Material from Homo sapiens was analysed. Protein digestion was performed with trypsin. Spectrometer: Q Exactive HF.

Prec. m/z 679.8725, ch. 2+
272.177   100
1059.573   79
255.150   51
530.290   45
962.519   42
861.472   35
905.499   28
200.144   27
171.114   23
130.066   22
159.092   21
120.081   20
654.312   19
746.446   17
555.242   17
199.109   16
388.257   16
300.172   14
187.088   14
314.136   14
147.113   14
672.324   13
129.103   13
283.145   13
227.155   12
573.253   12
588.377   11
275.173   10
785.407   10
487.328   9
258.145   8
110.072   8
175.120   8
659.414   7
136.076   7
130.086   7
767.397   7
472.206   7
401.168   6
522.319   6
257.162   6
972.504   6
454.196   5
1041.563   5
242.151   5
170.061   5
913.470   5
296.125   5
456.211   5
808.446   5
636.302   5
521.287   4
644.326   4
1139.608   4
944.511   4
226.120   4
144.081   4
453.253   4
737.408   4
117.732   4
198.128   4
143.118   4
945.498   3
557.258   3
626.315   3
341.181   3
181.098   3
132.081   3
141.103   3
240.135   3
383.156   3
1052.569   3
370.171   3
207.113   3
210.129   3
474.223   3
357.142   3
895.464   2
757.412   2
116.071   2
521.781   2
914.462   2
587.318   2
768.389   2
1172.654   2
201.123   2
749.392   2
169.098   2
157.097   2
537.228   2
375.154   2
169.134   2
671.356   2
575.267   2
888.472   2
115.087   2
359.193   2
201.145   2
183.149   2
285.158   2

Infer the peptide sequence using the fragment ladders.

The precursor ion at m/z 679.8725 carries charge 2+, so its neutral mass is 1357.730 Da.

y-ion series, C-terminus onward, starting at 19.018 (water plus a proton):
y1 147.113: +128.095 = K
y2 275.173: +128.060 = Q
y3 388.257: +113.084 = L/I
y4 487.328: +99.071 = V
y5 588.377: +101.049 = T
y6 659.414: +71.037 = A
y7 746.446: +87.032 = S
y8 861.472: +115.026 = D
y9 962.519: +101.047 = T
y10 1059.573: +97.054 = P
y11 1172.654: +113.081 = L/I
How far from the last y ion to MH+? 186.08 = W

Peptide matched to the spectrum: WLPTDSATVLQK, computed mass 1357.724 Da. The mass differences alone cannot distinguish L from I.

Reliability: confident
Explained peaks: 129.103 -> y1-H2O, 130.086 -> y1-NH3, 147.113 -> y1, 159.092 -> imm. W, 171.114 -> int. PT-CO, 181.098 -> int. PT-H2O, 199.109 -> int. PT, 201.123 -> int. TV, 242.151 -> int. LQ, 257.162 -> y2-H2O, 258.145 -> y2-NH3, 272.177 -> a2, 275.173 -> y2, 296.125 -> int. PTD-H2O, 300.172 -> b2, 314.136 -> int. PTD, 359.193 -> int. SATV, 375.154 -> int. TDSA, 388.257 -> y3, 401.168 -> int. PTDS, 472.206 -> int. PTDSA, 487.328 -> y4, 521.287 -> y10-H2O++, 521.781 -> y10-NH3++, 530.290 -> y10++, 573.253 -> int. PTDSAT, 588.377 -> y5, 659.414 -> y6, 671.356 -> precursor-NH3++, 746.446 -> y7, 861.472 -> y8, 944.511 -> y9-H2O, 945.498 -> y9-NH3, 962.519 -> y9, 1041.563 -> y10-H2O, 1059.573 -> y10, 1172.654 -> y11